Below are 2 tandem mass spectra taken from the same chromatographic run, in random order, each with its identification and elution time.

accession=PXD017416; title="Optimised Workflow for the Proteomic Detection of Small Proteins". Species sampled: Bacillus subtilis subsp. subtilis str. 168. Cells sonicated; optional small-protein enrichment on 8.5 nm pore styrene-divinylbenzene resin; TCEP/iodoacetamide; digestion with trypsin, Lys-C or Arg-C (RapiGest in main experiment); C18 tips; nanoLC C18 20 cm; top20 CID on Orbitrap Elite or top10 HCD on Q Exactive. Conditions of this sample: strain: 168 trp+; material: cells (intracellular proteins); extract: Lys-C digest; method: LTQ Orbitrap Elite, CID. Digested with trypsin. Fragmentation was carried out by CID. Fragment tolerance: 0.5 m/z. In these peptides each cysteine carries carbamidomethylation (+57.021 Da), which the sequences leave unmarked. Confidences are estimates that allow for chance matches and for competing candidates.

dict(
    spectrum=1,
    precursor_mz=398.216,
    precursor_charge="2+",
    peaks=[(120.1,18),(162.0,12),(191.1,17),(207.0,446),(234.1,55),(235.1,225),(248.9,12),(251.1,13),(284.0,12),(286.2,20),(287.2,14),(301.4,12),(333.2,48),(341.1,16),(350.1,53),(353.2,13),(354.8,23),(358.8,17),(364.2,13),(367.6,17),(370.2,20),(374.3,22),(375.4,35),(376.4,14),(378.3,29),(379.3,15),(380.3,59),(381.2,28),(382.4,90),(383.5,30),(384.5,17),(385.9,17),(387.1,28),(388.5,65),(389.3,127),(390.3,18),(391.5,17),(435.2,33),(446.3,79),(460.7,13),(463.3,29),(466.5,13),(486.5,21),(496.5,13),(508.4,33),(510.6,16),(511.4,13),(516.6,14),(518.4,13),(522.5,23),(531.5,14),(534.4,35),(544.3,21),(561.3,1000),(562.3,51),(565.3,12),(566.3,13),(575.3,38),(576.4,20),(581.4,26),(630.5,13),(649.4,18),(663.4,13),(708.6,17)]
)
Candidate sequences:
1) SFDIVSK - 0.99
Matched peaks:
- y5, 561.3
- a2, 207.0
- b2, 235.1
- parent-18^2, 389.3
- y4, 446.3
- y2, 234.1
- b3, 350.1
- b5, 562.3
- y3, 333.2
- a4, 435.2
- b4, 463.3
- y6^2, 354.8
tR = 25.8 min

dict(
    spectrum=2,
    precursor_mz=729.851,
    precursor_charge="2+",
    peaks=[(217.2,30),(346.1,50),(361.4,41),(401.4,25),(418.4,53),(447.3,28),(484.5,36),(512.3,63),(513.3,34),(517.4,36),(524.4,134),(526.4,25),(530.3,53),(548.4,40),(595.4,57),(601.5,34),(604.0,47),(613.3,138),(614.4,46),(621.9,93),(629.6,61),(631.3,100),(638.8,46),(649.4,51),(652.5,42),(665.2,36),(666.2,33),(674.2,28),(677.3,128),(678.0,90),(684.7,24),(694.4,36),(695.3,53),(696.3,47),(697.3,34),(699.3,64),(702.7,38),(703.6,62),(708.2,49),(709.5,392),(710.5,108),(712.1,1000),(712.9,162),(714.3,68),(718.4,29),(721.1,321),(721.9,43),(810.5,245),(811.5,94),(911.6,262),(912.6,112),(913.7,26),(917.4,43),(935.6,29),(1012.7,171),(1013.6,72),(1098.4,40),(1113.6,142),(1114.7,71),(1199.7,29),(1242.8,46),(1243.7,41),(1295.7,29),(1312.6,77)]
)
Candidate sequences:
1) SEETTTTGQYTIK - 0.99
Matched peaks:
- y6, 709.5
- parent-18^2, 721.1
- y8, 911.6
- y7, 810.5
- y9, 1012.7
- y10, 1113.6
- y4, 524.4
- y8 M+1, 912.6
- y6 M+1, 710.5
- b6-18, 631.3
- y7 M+1, 811.5
- y11^2, 621.9
- b12, 1312.6
- y9 M+1, 1013.6
- y10 M+1, 1114.7
- b5-18, 530.3
- b6, 649.4
- b3, 346.1
- y11, 1242.8
- b9-18, 917.4
- y5, 652.5
- y3, 361.4
- y11 M+1, 1243.7
- b5, 548.4
- b10, 1098.4
- b2, 217.2
- b9, 935.6
- b12-17, 1295.7
- b4, 447.3
tR = 19.0 min